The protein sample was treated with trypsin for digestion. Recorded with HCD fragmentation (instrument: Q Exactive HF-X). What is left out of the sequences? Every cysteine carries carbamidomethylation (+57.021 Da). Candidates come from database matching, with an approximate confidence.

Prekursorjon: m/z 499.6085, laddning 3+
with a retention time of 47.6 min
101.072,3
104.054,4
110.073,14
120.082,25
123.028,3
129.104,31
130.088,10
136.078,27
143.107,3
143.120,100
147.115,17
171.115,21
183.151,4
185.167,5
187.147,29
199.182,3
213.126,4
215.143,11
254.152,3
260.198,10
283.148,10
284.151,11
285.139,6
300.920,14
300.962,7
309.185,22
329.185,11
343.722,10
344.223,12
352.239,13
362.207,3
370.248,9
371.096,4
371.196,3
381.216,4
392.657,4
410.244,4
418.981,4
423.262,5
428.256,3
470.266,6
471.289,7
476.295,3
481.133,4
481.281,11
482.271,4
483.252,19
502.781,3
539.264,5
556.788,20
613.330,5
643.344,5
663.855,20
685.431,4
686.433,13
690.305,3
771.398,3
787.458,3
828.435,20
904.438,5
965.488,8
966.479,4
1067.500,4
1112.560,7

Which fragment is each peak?
147.115 -> y1+ | 260.198 -> y2+ | 423.262 -> y3+ | 643.344 -> y5+ | 828.435 -> y7+ | 965.488 -> y8+ | 483.252 -> y8++ | 1112.560 -> y9+ | 556.788 -> y9++ | 613.330 -> y10++ | 663.855 -> y11++ | 171.115 -> b2+ | 129.104 -> y1-H2O+ | 130.088 -> y1-NH3+ | 254.152 -> b3-H2O+ | 143.120 -> a2+ | 187.147 -> IT-CO internal | 215.143 -> IT internal | 285.139 -> FH internal | 101.072 -> Q immonium | 110.073 -> H immonium | 120.082 -> F immonium | 136.078 -> Y immonium

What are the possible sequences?
GITIFHGQGYYLK 0.99